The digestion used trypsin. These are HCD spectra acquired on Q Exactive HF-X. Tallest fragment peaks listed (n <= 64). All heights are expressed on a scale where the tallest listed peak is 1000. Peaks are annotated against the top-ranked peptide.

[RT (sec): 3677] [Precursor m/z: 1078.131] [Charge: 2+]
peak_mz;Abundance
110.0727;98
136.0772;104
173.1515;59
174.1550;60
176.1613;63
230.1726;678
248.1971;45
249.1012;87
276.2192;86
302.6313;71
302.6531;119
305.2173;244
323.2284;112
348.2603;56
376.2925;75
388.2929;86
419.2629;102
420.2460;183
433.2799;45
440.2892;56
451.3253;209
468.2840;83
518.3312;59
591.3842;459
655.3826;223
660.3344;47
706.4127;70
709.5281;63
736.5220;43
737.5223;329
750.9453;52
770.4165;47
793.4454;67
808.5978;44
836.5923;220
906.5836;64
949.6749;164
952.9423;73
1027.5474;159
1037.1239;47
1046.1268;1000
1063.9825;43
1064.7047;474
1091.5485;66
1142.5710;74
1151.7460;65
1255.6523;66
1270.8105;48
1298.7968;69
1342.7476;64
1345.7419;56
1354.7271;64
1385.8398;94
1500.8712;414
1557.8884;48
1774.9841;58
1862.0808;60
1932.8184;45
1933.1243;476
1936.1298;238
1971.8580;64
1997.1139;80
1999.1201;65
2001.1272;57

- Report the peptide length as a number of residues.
  11 amino acid residues.

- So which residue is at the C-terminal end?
  K (lysine).

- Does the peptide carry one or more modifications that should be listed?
  Yes, this peptide has a TMTpro tag on the N-terminus, a TMTpro tag on K1, deamidation on N8, oxidation on M10 and a TMTpro tag on K11.

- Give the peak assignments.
  y1 +K(tmtpro) at 451.3253; y3 +GM(ox) at 655.3826; y4 +N(deam) at 770.4165; y7 +SFS at 1091.5485; y9^2+ +LD at 660.3344; b1 +(tmtpro)-K(tmtpro) at 737.5223; b2 +V at 836.5923; b3 +L at 949.6749; b4 +D at 1064.7047; b5 +S at 1151.7460; b6 +F at 1298.7968; b7 +S at 1385.8398; b8 +N(deam) at 1500.8712; b8^2+ at 750.9453; b9 +G at 1557.8884; y3-CH4SO at 591.3842; y4-CH4SO at 706.4127; y5-CH4SO at 793.4454; y7-CH4SO at 1027.5474; y8-CH4SO at 1142.5710; y9-CH4SO at 1255.6523; y10-CH4SO at 1354.7271; a1 at 709.5281; a2 at 808.5978; a6 at 1270.8105; precursor-CH4SO^2+ at 1046.1268; intact tag at 305.2173

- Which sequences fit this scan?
  (tmtpro)-K(tmtpro)VLDSFSN(deam)GM(ox)K(tmtpro) [secure]

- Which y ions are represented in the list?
  y1, y3, y4, y7 and y9.

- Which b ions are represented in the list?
  b1, b2, b3, b4, b5, b6, b7, b8 and b9.

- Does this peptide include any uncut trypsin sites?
  The enzyme failed to cut after K1, giving a count of 1.

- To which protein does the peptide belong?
  Hemoglobin subunit beta (HBB, P02070, Bos taurus), residues 65 to 75.